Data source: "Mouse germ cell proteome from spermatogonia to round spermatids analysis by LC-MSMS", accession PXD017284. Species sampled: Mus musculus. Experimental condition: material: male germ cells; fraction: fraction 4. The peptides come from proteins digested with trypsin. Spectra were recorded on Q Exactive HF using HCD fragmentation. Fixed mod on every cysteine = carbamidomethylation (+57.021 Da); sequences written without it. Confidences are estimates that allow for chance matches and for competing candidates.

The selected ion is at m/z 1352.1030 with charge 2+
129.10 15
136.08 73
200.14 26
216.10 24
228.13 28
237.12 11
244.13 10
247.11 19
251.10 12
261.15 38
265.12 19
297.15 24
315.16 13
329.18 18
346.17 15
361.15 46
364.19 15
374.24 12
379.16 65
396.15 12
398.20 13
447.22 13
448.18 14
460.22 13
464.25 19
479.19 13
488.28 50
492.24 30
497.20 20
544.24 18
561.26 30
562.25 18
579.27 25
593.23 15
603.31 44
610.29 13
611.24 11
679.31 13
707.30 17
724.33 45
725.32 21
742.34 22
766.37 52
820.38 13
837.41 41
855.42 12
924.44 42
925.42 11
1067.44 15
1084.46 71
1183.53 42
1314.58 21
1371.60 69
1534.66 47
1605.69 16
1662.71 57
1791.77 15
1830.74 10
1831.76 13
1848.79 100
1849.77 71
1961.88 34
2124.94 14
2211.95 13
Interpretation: YTNLSYIGEGAYGMVCSAYDNLNK (high)
PTMs: only the fixed ones
Molecular formula: C118H175N29O40S2
Calculated monoisotopic mass: 2702.1993 Da
Explained intensity: 88%
Observed mass: 2702.191 Da
Residues whose order the peaks leave open: Y1-T2, N23-K24
Assignments:
261.15 y2
374.24 y3
488.28 y4
603.31 y5
766.37 y6
837.41 y7
924.44 y8
1084.46 y9
1183.53 y10
1314.58 y11
1371.60 y12
1534.66 y13
1605.69 y14
1662.71 y15
1791.77 y16
1848.79 y17
1961.88 y18
2124.94 y19
2211.95 y20
265.12 b2
379.16 b3
492.24 b4
579.27 b5
742.34 b6
855.42 b7
129.10 y1-H2O
244.13 y2-NH3
820.38 y7-NH3
1067.44 y9-NH3
1831.76 y17-NH3
247.11 b2-H2O
361.15 b3-H2O
561.26 b5-H2O
562.25 b5-NH3
724.33 b6-H2O
725.32 b6-NH3
1849.77 b17-NH3
237.12 a2
464.25 a4
200.14 internal-NL-CO
216.10 internal-TN
228.13 internal-NL
251.10 internal-SY
297.15 internal-NLS-H2O
315.16 internal-NLS
329.18 internal-TNL
346.17 internal-LSY-H2O
364.19 internal-LSY
136.08 imm(Y)